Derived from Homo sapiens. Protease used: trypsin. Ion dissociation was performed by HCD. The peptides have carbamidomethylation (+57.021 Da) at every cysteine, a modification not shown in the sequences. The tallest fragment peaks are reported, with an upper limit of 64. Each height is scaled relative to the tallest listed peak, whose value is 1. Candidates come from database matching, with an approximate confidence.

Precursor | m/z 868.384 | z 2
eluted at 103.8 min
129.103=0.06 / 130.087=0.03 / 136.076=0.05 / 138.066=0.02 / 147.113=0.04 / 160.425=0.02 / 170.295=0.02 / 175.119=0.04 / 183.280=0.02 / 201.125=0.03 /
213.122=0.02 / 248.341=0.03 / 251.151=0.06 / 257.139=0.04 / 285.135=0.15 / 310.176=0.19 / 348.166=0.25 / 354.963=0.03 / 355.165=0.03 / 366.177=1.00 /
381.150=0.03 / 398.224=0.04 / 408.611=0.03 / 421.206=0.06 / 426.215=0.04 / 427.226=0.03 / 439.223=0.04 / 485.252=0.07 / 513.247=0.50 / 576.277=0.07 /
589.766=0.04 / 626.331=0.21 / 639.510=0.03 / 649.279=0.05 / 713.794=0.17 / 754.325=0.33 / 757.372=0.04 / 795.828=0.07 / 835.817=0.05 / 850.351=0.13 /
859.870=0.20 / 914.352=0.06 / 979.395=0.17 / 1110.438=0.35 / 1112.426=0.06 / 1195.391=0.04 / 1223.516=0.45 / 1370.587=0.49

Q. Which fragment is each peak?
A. 147.11: y1; 310.18: y2; 439.22: y3; 576.28: y4; 850.35: y6; 979.40: y7; 1110.44: y8; 1223.52: y9; 1370.59: y10; 754.33: y11++; 366.18: b3; 513.25: b4; 626.33: b5; 757.37: b6; 649.28: b10++; 713.79: b11++; 129.10: y1-H2O; 130.09: y1-NH3; 421.21: y3-H2O; 348.17: b3-H2O; 201.13: a2; 485.25: a4; 859.87: precursor-NH3++; 251.15: int(LH); 257.14: int(HF-CO); 285.14: int(HF); 381.15: int(NHE); 136.08: imm. Y

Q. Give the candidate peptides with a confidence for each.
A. DLHFLMECNHEYK
Certainty: 0.99

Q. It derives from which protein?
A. Sorting nexin-9 (SNX9, Q9Y5X1), residues 485 to 497.

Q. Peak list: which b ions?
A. b3, b4, b5, b6, b10 and b11.